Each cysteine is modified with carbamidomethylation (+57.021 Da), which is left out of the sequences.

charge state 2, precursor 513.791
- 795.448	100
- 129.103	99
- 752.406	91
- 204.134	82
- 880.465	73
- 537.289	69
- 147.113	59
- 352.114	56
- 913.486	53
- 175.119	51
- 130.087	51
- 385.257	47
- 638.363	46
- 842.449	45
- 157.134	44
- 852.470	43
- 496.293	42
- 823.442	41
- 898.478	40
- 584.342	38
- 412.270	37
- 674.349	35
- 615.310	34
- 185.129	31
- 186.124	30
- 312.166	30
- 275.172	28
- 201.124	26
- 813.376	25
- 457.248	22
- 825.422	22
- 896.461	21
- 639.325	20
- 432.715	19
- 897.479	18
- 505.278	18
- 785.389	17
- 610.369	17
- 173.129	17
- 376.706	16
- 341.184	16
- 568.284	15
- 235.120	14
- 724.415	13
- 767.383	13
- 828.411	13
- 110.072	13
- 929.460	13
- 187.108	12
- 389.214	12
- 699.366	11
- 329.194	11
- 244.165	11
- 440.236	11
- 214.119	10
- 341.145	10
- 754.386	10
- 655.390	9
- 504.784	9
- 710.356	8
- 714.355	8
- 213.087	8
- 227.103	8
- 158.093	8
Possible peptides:
1) LAARPENAGK: 99%
Explained intensity: 61%; Neutral mass: 1025.567 Da
Annotated peaks: y1 = 147.11, y2 = 204.13, y3 = 275.17, y4 = 389.21, y6 = 615.31, y8 = 842.45, y9 = 913.49, y9^2+ = 457.25, b2 = 185.13, b4 = 412.27, b6 = 638.36, b7 = 752.41, b7^2+ = 376.71, b8 = 823.44, b9 = 880.47, y1-H2O = 129.10, y1-NH3 = 130.09, y2-H2O = 186.12, y2-NH3 = 187.11, y7-NH3 = 754.39, y8-NH3 = 825.42, y9-NH3 = 896.46, a2 = 157.13, a6 = 610.37, a7 = 724.42, a8 = 795.45, a9 = 852.47, precursor-H2O^2+ = 504.78, precursor-NH3^2+ = 505.28, int. PE = 227.10, int. PEN = 341.15
Looks chimeric with: VTEDPDKPK, charge 2, m/z 514.77; its peaks: b2 = 201.12, y2 = 244.17, y5 = 584.34, y6 = 699.37, y7 = 828.41, y8 = 929.46

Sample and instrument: Source species: Moorella thermoacetica ATCC 39073. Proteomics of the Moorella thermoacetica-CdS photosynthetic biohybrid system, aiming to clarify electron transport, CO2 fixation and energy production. Proteins were proteolysed with trypsin. Fragmentation: HCD; instrument: Orbitrap Fusion Lumos.